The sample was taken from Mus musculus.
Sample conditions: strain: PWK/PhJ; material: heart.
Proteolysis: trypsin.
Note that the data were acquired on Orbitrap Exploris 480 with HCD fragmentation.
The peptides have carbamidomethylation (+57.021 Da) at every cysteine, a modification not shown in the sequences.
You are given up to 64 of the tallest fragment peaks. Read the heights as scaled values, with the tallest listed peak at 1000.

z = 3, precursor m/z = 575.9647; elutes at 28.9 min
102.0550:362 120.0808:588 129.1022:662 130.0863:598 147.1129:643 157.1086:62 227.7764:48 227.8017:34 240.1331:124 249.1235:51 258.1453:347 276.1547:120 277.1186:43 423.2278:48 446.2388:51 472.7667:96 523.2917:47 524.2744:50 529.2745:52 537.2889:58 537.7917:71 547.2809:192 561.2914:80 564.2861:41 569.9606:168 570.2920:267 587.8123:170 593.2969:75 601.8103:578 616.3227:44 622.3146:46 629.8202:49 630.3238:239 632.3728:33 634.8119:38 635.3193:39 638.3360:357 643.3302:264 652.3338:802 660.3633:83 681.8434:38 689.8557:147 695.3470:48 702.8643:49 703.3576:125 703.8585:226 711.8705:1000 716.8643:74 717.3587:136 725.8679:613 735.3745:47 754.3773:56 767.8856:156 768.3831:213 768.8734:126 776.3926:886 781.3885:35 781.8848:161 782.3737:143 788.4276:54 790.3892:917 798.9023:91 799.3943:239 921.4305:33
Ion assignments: 147.1129 -> y_1 +K | 276.1547 -> y_2 +E | 423.2278 -> y_3 +F | 524.2744 -> y_4 +T | 446.2388 -> b_4 | 547.2809 -> b_5 +T | 660.3633 -> b_6 +L | 788.4276 -> b_7 +Q | 472.7667 -> b_8²⁺ +R | 537.2889 -> b_9²⁺ +E | 601.8103 -> b_10²⁺ +E | 652.3338 -> b_11²⁺ +T | 725.8679 -> b_12²⁺ +F | 790.3892 -> b_13²⁺ +E | 129.1022 -> y_1-H2O | 130.0863 -> y_1-NH3 | 258.1453 -> y_2-H2O | 921.4305 -> y_7-NH3 | 776.3926 -> y_13-H2O²⁺ | 529.2745 -> b_5-H2O | 593.2969 -> b_10-NH3²⁺ | 716.8643 -> b_12-H2O²⁺ | 717.3587 -> b_12-NH3²⁺ | 781.3885 -> b_13-H2O²⁺ | 781.8848 -> b_13-NH3²⁺ | 632.3728 -> a_6 | 569.9606 -> precursor-H2O³⁺ | 570.2920 -> precursor-NH3³⁺ | 249.1235 -> internal TF | 277.1186 -> internal FE | 102.0550 -> imm E | 120.0808 -> imm F | 537.7917 -> b_9²⁺+i
Suggested sequence: RTTSTLQREETFEK
Estimated confidence: firm
PTMs: none
Mass error: +1.7 ppm
Explained intensity: 67%
Backbone bonds with an ion: 10 of 13
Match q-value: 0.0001
Organism: Mus musculus
Precursor neutral mass: 1724.872 Da